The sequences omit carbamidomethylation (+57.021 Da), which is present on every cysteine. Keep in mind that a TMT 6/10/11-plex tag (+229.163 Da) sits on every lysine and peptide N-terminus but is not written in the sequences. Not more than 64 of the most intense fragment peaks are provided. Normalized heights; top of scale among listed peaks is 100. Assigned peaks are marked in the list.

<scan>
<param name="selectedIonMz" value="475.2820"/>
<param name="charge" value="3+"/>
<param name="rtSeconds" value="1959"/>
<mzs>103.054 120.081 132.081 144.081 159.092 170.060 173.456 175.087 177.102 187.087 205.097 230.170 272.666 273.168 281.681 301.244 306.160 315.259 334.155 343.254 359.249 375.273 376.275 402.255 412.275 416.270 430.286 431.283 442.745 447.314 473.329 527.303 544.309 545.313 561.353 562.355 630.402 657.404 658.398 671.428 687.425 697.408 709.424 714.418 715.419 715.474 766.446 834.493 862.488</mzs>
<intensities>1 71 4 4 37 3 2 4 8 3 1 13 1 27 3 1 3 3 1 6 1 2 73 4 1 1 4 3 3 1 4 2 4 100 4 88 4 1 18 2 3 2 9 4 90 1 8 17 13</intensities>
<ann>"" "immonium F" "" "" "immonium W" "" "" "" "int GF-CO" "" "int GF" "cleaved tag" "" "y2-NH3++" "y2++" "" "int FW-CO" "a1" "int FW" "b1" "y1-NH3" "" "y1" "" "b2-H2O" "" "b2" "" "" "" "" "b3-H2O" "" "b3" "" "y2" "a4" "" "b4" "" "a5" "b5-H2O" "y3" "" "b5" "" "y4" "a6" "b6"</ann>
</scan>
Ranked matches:
#1 LSDIGFWK: 0.99
Monoisotopic mass: 1422.8277 Da | Mass error: -2.5 ppm | Bonds covered: 7 of 7 | Protein's organism: Homo sapiens | Residues whose order the peaks leave open: none

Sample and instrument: Origin (species): Homo sapiens. Conditions of this sample: material: sperm from semen; clinical group: normal. Cleaved with trypsin. Precursors were fragmented using HCD; instrument: Orbitrap Fusion.